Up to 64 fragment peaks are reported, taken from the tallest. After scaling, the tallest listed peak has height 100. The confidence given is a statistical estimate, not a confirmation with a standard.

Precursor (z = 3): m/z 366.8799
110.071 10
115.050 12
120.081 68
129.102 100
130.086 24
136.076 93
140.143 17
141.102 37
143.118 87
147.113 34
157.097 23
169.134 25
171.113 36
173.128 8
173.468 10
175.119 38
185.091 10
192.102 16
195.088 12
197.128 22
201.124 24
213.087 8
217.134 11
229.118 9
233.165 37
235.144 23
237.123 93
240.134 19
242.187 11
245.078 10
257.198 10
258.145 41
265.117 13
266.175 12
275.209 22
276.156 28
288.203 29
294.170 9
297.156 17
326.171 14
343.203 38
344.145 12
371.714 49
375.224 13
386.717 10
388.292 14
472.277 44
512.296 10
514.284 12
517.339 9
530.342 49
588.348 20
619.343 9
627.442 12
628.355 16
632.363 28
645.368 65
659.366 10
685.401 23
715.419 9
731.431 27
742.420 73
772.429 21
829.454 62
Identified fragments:
* 175.119 = y1 +R
* 288.203 = y2 +L
* 530.342 = y3 +K[GG]
* 645.368 = y4 +D
* 742.420 = y5 +P
* 371.714 = y5^2+
* 829.454 = y6 +S
* 157.097 = b2 +VG
* 129.102 = a2
* 242.187 = a3
* 240.134 = internal GIS-H2O
* 258.145 = internal GIS
Candidate: VGISPDK[GG]LR [0.99]
Mods: a diglycine remnant of ubiquitin on K7; Molecular formula: C47H83N15O15; Theoretical neutral mass: 1097.6193 Da; Error: -1.3 ppm; Cleavages seen: 7 of 8; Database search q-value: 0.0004; From protein: Glycine--tRNA ligase (Gars1, Q9CZD3); Residues: 410-418; Organism: Mus musculus

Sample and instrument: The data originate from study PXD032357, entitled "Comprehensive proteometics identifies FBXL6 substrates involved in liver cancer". Sample source (organism): Mus musculus. Proteins were subjected to digestion with trypsin. Instrument = Orbitrap Fusion; fragmentation = HCD.